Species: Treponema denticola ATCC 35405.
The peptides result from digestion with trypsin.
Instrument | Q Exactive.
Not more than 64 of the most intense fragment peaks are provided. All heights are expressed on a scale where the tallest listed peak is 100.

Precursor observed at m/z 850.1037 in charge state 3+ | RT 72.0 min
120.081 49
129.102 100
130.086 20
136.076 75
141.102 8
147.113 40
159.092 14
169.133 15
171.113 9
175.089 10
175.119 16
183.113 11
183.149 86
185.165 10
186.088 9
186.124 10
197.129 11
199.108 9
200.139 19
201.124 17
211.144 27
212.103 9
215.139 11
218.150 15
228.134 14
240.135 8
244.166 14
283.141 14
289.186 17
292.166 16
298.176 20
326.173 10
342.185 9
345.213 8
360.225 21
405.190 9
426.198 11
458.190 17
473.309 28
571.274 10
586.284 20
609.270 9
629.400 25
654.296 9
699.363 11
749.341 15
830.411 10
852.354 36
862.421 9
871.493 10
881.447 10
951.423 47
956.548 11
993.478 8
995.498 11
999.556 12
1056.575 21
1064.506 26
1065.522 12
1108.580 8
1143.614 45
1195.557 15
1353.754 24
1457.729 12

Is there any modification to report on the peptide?
Yes, namely deamidation on N5.

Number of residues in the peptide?
26 residues long.

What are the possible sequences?
1. AMYKN[+0.9840]GADVIMPISGGANQGVLAAAK | 95%

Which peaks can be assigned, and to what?
129.102 y(1)-H2O
130.086 y(1)-NH3
136.076 immonium Y
147.113 y(1)
175.089 a(2)
183.149 int PI-CO
186.088 int AN
200.139 y(2)-H2O
201.124 y(2)-NH3
211.144 int PI
218.150 y(2)
289.186 y(3)
292.166 int YK
298.176 int PIS
342.185 int IMP
360.225 y(4)
473.309 y(5)
609.270 b(5)
629.400 y(7)
852.354 b(8)
871.493 y(9)
951.423 b(9)
999.556 y(11)
1056.575 y(12)
1064.506 b(10)
1143.614 y(13)
1195.557 b(11)
1353.754 y(15)

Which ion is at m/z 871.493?
Identity of m/z 871.493: y(9) - the last 9 residues (NQGVLAAAK), charge 1+.

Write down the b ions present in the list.
b5, b8, b9, b10 and b11.

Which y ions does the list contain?
y1, y2, y3, y4, y5, y7, y9, y11, y12, y13 and y15.

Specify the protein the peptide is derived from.
Lipoprotein, putative (TDE_0951, Q73P48), residues 225 to 250.